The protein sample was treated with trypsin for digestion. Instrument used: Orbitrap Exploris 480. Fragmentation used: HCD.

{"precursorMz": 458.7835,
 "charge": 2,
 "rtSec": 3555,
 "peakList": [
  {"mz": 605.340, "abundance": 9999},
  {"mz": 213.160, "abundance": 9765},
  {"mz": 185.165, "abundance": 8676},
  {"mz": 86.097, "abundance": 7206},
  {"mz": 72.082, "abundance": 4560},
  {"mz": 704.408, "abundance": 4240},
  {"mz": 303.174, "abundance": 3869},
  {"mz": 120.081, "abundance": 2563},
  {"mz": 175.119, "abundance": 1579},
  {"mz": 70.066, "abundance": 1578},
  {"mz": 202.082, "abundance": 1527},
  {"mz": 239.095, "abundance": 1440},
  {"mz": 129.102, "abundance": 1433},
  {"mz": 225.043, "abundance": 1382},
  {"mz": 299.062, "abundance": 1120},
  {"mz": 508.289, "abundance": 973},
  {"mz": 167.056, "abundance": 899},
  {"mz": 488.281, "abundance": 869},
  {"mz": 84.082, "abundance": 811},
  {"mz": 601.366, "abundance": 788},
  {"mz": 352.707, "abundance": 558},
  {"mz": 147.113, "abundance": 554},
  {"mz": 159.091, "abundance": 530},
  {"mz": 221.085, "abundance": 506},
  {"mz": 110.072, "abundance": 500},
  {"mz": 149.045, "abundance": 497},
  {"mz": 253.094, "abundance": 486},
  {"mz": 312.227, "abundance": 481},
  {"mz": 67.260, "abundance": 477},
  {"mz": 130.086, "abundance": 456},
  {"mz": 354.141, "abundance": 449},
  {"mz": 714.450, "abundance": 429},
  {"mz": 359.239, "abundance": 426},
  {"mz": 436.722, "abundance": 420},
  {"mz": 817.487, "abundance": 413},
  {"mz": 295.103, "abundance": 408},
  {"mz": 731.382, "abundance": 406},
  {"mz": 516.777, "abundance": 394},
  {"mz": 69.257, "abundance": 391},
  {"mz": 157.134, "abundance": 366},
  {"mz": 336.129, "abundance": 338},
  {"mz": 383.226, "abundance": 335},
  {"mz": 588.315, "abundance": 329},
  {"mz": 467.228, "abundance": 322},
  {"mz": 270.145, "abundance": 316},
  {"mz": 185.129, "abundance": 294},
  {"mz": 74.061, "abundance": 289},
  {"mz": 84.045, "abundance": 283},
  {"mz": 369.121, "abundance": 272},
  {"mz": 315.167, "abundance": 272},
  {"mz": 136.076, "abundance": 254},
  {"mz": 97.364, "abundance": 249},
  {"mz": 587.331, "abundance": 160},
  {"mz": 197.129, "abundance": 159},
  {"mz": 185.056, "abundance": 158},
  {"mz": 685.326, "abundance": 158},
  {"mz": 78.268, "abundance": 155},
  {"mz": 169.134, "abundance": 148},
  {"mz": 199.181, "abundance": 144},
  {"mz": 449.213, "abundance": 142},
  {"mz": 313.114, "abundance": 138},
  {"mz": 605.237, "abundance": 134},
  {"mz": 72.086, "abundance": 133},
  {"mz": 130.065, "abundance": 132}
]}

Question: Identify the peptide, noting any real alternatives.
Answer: VIVPSFVR
Estimated confidence: secure, 99%

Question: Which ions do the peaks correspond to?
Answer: 70.066 -> Imm-P; 72.082 -> Imm-V; 86.097 -> Imm-L/I; 120.081 -> Imm-F; 169.134 -> VP-CO internal; 175.119 -> y1; 185.165 -> a2; 197.129 -> VP internal; 213.160 -> b2; 303.174 -> y5²⁺; 312.227 -> b3; 352.707 -> y6²⁺; 508.289 -> y4; 587.331 -> y5-H2O; 588.315 -> y5-NH3; 605.340 -> y5; 704.408 -> y6; 817.487 -> y7